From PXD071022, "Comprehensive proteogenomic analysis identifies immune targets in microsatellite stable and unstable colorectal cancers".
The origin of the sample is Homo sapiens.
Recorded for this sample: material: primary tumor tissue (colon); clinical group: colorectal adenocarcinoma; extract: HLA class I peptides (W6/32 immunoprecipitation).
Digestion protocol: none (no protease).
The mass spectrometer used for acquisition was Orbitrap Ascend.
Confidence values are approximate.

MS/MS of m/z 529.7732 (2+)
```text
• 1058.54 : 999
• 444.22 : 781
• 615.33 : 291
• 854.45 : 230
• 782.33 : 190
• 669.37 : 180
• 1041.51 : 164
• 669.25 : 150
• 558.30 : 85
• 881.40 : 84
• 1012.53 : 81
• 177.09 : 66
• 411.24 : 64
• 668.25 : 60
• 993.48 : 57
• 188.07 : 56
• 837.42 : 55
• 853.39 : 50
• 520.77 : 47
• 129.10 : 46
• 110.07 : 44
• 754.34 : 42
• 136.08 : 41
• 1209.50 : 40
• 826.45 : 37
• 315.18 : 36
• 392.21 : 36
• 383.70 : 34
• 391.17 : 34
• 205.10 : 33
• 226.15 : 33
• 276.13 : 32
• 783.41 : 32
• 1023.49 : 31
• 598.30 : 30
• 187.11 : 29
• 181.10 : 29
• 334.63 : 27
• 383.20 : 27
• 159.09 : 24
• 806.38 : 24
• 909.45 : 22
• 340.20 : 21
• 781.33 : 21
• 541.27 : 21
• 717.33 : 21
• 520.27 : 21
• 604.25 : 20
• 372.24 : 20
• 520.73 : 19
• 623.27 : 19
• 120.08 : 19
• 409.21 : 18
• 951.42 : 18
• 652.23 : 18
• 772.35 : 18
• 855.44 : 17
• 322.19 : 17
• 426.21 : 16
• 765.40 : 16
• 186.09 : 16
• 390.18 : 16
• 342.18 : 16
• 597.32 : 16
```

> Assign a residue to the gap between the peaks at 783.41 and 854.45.
Difference 71.04, in line with alanine (A) (residue mass 71.04).

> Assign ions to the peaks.
205.10 (y1) | 276.13 (y2) | 390.18 (y3) | 615.33 (y5) | 444.22 (b4) | 541.27 (b5) | 669.37 (b6) | 783.41 (b7) | 392.21 (b7^2) | 854.45 (b8) | 598.30 (y5-17) | 426.21 (b4-18) | 765.40 (b7-18) | 383.20 (b7-18^2) | 383.70 (b7-17^2) | 837.42 (b8-17) | 520.77 (precursor-18^2) | 1058.54 (precursor) | 340.20 (internal PKN) | 411.24 (internal PKNA) | 159.09 (imm W)

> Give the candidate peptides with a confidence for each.
RTADPKNAW - secure